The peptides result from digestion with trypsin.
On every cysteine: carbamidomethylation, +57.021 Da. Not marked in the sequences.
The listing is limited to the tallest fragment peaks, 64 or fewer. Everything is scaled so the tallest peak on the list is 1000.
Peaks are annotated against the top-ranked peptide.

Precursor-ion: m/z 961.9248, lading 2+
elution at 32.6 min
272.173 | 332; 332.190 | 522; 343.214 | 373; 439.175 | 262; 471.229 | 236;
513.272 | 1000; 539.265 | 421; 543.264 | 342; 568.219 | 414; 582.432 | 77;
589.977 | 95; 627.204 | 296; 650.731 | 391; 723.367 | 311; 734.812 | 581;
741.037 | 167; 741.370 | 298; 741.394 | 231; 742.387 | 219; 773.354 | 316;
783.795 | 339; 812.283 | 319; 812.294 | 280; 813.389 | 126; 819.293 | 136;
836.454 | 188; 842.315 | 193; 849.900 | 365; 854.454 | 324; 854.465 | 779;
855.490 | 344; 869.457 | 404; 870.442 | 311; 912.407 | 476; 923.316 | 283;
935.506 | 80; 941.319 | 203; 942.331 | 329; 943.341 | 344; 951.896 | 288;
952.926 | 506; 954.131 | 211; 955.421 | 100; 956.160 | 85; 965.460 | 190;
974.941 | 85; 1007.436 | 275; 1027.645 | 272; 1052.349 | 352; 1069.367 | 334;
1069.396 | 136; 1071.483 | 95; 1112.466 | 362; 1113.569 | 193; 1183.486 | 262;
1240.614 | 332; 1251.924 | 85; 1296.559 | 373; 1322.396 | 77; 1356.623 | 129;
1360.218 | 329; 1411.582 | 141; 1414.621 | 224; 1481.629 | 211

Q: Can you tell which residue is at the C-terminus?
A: R, that is, arginine.

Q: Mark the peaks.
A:
272.173,y2
439.175,y3
568.219,y4
812.283,y6
941.319,y7
1069.396,y8
1481.629,y12
513.272,b5
741.370,b7
854.465,b8
1240.614,b11
923.316,y7-H2O
1052.349,y8-NH3
723.367,b7-H2O
836.454,b8-H2O
952.926,p-H2O++

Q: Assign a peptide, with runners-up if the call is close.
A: {"AIEQADLLQEEDES(ph)PR": "99%"}

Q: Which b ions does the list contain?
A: b5, b7, b8 and b11.

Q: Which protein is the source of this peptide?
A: AP-1 complex subunit sigma-1A (AP1S1, P61966), residues 134 to 149.

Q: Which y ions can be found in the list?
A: y2, y3, y4, y6, y7, y8 and y12.

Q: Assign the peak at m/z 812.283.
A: m/z 812.283 = y6; the last 6 residues (EDESPR), charge 1+.